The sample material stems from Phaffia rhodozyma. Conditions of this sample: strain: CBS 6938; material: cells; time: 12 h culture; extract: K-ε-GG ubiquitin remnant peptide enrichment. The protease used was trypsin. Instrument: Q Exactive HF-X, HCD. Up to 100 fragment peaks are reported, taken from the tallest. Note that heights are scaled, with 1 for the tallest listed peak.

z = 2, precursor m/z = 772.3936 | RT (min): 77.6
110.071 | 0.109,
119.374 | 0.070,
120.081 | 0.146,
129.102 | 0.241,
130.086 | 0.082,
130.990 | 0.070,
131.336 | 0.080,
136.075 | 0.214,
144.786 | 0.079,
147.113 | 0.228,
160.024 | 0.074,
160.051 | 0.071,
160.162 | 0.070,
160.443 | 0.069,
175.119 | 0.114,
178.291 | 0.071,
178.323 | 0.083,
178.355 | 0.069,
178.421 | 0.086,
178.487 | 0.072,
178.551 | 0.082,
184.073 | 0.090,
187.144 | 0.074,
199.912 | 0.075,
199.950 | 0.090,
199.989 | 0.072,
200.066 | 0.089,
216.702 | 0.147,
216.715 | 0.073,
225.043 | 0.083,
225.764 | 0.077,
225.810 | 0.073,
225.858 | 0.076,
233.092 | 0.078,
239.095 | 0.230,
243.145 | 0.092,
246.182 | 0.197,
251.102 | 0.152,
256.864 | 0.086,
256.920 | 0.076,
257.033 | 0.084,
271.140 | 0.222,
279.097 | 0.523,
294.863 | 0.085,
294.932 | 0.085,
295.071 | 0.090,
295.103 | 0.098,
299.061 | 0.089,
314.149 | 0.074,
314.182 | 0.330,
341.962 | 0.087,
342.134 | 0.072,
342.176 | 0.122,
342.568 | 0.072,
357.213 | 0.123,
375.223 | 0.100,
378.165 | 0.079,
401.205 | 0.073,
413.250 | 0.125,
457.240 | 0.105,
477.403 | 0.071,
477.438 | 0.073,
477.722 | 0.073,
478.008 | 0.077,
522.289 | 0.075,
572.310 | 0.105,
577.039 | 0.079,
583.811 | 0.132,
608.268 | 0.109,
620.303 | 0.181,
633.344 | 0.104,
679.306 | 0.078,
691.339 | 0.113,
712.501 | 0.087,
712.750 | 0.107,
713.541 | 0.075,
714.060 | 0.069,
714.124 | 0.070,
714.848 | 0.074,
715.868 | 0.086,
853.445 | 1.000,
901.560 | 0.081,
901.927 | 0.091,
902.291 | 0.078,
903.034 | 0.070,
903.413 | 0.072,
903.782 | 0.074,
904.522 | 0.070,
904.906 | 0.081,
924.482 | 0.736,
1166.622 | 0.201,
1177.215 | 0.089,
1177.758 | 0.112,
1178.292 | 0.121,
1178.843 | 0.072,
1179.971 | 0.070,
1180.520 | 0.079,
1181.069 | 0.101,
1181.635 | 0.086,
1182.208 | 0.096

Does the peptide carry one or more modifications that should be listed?
Yes (a diglycine remnant of ubiquitin on K4).

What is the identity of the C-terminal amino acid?
Lysine (K)

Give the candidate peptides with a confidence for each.
YDVK[+114.0429]APSFFEVK
How sure: 0.99
Competing matches: -

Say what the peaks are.
120.081 = immonium F, 129.102 = y1-H2O, 130.086 = y1-NH3, 136.075 = immonium Y, 147.113 = y1, 246.182 = y2, 251.102 = a2, 279.097 = b2, 357.213 = y3-H2O, 375.223 = y3, 378.165 = b3, 413.250 = int(VK[+114.0429]A), 457.240 = int(DVK[+114.0429]), 522.289 = y4, 583.811 = y9(2+), 608.268 = int(PSFFE), 620.303 = b4, 633.344 = y10(2+), 691.339 = b5, 853.445 = y7, 924.482 = y8, 1166.622 = y9

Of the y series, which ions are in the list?
y1, y2, y3, y4, y7, y8, y9 and y10.

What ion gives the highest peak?
mz=853.445; ion=y7; description=the last 7 residues (PSFFEVK), charge 1+

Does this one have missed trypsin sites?
None were missed.

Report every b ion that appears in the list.
b2, b3, b4 and b5.